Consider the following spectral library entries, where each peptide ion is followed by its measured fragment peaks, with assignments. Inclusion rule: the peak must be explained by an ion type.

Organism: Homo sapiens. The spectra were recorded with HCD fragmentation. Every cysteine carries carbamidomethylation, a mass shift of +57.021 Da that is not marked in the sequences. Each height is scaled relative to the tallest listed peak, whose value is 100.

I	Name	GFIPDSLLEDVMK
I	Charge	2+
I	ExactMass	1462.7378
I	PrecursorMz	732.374
#Product m/z  RA  Ion
120.081  45  imm F
129.102  9  y1-H2O
130.086  7  y1-NH3
147.112  14  y1
177.102  100  a2
185.092  25  int(PD-CO)
205.097  66  b2
211.143  2  int(IP)
213.086  46  int(PD)
243.131  2  int(LE)
260.142  3  y2-H2O
278.152  17  y2
282.108  12  int(PDS-H2O)
300.118  25  int(PDS)
314.206  2  int(SLL)
318.181  8  b3
344.143  3  int(EDV)
377.221  14  y3
413.201  12  int(IPDS)
492.247  23  y4
526.287  3  int(PDSLL)
564.783  8  y10-H2O²⁺
573.789  25  y10²⁺
603.278  3  y5-H2O
621.289  24  y5
655.333  6  int(PDSLLE)
734.373  37  y6
847.457  10  y7
916.484  4  y8-H2O
934.492  52  y8
1049.512  31  y9
1146.569  66  y10
//
Confidence: 99%

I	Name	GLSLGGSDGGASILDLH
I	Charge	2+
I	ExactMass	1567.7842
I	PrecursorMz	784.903
#Product m/z  RA  Ion
110.072  7  imm H
143.119  27  a2
156.077  46  y1
171.114  32  b2
173.130  29  int(LS-CO)
201.125  16  int(LS)
240.135  58  b3-H2O
258.146  63  b3
269.163  28  y2
315.168  6  int(SLGG)
353.219  13  b4-H2O
384.190  36  y3
497.275  34  y4
590.791  5  y13-H2O²⁺
610.356  14  y5
647.330  5  y14-H2O²⁺
656.332  8  y14²⁺
697.388  32  y6
768.426  5  y7
825.449  4  y8
882.466  34  y9
997.499  30  y10
1084.538  18  y11
1141.550  33  y12
1180.559  15  y13-H2O
1198.574  100  y13
1311.650  6  y14
//
Confidence: 99%

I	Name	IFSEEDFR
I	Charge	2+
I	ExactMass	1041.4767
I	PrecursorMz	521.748
#Product m/z  RA  Ion
120.081  58  imm F
158.093  3  y1-NH3
175.120  10  y1
189.087  3  int(SE-CO)
199.071  1  int(SE-H2O)
207.114  3  int(FS-CO)
217.082  3  int(SE)
233.166  56  a2
235.108  2  int(FS)
261.161  16  b2
322.188  65  y2
437.218  4  y3
456.201  3  y7-H2O²⁺
461.154  2  int(SEED)
566.260  9  y4
695.300  11  y5
764.318  3  y6-H2O
782.334  100  y6
911.395  6  y7-H2O
929.406  40  y7
//
Confidence: 99%